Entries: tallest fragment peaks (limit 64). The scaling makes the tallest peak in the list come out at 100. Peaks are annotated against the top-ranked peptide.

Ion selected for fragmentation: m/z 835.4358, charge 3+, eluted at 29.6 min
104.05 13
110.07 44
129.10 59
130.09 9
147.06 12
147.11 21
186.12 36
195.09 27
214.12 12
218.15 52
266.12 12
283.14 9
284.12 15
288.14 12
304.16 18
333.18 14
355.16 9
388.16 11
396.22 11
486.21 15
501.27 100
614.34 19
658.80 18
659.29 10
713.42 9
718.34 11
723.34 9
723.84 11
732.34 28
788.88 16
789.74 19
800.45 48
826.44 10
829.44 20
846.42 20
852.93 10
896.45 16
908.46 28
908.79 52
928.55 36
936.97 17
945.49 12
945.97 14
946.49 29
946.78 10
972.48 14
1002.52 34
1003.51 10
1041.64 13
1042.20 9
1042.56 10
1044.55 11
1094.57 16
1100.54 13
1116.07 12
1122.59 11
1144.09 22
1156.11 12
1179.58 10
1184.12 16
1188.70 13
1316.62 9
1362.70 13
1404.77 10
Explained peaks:
147.11  y1 +K
218.15  y2 +A
333.18  y3 +D
501.27  y5 +PA
614.34  y6 +I
713.42  y7 +V
800.45  y8 +S
928.55  y9 +K
1041.64  y10 +I
1188.70  y11 +F
1404.77  y13 +SE
1184.12  y22++
195.09  b2 +HG
266.12  b3 +A
486.21  b5 +GY
972.48  b9
1100.54  b10 +Q
1316.62  b12 +SE
658.80  b12++
732.34  b13++ +F
788.88  b14++ +I
852.93  b15++ +K
896.45  b16++ +S
945.97  b17++ +V
1002.52  b18++ +I
1144.09  b21++ +PAD
1179.58  b22++ +A
129.10  y1-H2O
130.09  y1-NH3
723.34  b13-H2O++
723.84  b13-NH3++
936.97  b17-H2O++
829.44  p-H2O+++
284.12  internal PAD
355.16  internal PADA
104.05  imm. M
110.07  imm. H
Top hit: HGAGYKNMLQSEFIKSVIPADAK
Estimated confidence: very high
Mods: none; Calculated monoisotopic mass: 2503.2893 Da; Mass error: -1.5 ppm; Cleavages seen: 16 of 22; Taxon: Akkermansia muciniphila; Precursor neutral mass: 2503.286 Da; Order not fixed by the main ion series: G4-Y5, K6-L9, S11-E12, P19-A20

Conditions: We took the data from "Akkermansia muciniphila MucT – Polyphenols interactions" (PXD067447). The sample was prepared from Akkermansia muciniphila ATCC BAA-835. Recorded for this sample: strain: MucT (ATCC BAA-835); material: cells; medium: basal medium; treatment: vehicle control; time: 21 h. Digestion protease: trypsin. Spectra were recorded on Orbitrap Exploris 480 using HCD fragmentation.